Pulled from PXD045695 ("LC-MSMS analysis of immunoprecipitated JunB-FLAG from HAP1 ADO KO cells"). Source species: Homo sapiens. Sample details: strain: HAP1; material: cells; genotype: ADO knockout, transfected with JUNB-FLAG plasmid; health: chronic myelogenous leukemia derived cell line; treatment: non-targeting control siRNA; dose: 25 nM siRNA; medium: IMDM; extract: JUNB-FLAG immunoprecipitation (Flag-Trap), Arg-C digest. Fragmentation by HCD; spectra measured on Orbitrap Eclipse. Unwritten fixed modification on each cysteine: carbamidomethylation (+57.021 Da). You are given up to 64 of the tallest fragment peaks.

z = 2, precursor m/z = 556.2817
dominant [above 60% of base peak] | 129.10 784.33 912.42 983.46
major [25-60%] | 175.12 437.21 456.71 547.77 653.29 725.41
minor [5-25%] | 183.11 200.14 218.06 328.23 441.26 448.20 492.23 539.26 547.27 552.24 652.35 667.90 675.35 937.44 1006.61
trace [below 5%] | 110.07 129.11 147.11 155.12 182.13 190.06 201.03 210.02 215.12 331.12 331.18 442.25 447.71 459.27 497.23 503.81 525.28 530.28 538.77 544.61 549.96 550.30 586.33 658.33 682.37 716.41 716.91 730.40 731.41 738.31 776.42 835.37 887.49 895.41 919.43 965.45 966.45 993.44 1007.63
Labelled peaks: {"y1+ +R": 175.12, "y3+ +FD": 437.21, "y4+ +D": 552.24, "y5+ +T": 653.29, "y6+ +M": 784.33, "y7+ +K": 912.42, "y7++": 456.71, "y8+ +A": 983.46, "y8++": 492.23, "b2+ +KA": 200.14, "b3+ +K": 328.23, "b4+ +M": 459.27, "b6+ +TD": 675.35, "b8+ +FD": 937.44, "y7-H2O++": 447.71, "y7-NH3++": 448.20, "y8-H2O+": 965.45, "b2-H2O+": 182.13, "b2-NH3+": 183.11, "b4-H2O+": 441.26, "b8-H2O+": 919.43, "precursor-H2O++": 547.27, "precursor-NH3++": 547.77, "AKM internal": 331.18, "R immonium": 129.11, "y8-H2O+ isotope": 966.45}
Shortlist:
1. KAKMTDFDR	99%
Modified residues: none | Formula: C47H78N14O15S | Calculated mass: 1110.5492 Da | Precursor mass error: -0.3 ppm | Intensity explained: 70% | Bonds covered: 7 of 8 | Protein: Large ribosomal subunit protein eL14 (RPL14, P50914) | Species: Homo sapiens | Order not shown by the fragments: F7-D8